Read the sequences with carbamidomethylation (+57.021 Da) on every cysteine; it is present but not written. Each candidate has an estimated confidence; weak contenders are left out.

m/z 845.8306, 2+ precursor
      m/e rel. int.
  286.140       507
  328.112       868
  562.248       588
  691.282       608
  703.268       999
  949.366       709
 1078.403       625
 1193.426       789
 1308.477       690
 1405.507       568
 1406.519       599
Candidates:
1. LGDPDDEEEEEEER, probability 0.99
Mods: none
From protein: Transcription initiation factor IIF subunit alpha (CHLRE_06g288350v5, A0A2K3DQ55)
Location: 390-403
Residues whose order the peaks leave open: L1-D3, E11-R14
Fragment annotation: 286.140 is b(3), 328.112 is int. DPD, 562.248 is y(4), 691.282 is y(5), 703.268 is y(11)^2, 949.366 is y(7), 1078.403 is y(8), 1193.426 is y(9), 1308.477 is y(10), 1405.507 is y(11), 1406.519 is y(11) 13C

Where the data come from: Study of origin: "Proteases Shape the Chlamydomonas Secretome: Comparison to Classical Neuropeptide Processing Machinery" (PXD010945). Sample origin: Chlamydomonas reinhardtii. Conditions of this sample: material: soluble secretome of mating gametes; extract: SDS-PAGE gel slice, tryptic digest. Cleaved with trypsin. Instrument used: Orbitrap Fusion.